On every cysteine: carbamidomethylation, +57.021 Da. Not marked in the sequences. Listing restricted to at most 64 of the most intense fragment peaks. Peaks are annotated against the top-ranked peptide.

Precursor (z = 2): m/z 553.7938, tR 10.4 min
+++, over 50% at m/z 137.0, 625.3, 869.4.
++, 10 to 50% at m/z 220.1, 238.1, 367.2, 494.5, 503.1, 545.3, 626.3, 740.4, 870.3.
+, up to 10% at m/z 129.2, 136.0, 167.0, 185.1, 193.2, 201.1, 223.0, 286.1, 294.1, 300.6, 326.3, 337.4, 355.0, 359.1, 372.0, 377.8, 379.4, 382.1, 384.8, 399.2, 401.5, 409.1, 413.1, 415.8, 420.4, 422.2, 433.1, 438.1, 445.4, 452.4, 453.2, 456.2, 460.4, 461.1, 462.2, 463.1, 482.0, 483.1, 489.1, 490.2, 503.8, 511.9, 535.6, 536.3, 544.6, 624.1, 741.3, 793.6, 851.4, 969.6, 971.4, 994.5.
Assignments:
m/z 167.0: y1-18
m/z 185.1: y1
m/z 220.1: b2-18
m/z 238.1: b2
m/z 286.1: y2
m/z 367.2: b3
m/z 382.1: y3-17
m/z 399.2: y3
m/z 503.1: y8^2
m/z 625.3: y5
m/z 626.3: y5 M+1
m/z 740.4: y6
m/z 741.3: y6 M+1
m/z 851.4: y7-18
m/z 869.4: y7
m/z 870.3: y7 M+1
Best match: TK(+8.01)EDPELTR(+10.01)
Certainty: near certain
Molecular formula: C33[13C]12H77N7[15N]6O18
Share of listed intensity explained: 47%
Bond coverage: 7 of 8
Protein: rRNA-processing protein FCF1 (FCF1, Q05498)
Protein positions: 34-42
Measured neutral mass: 1105.573 Da

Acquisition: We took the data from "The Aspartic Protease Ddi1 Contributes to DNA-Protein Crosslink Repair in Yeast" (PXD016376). Sample: Saccharomyces cerevisiae. Experimental condition: material: chromatin fraction. Cleavage enzyme: trypsin. Mass spectrometer: Orbitrap Fusion. Fragmentation method: HCD. Fragments were measured at unit resolution, so match them within 0.5 m/z.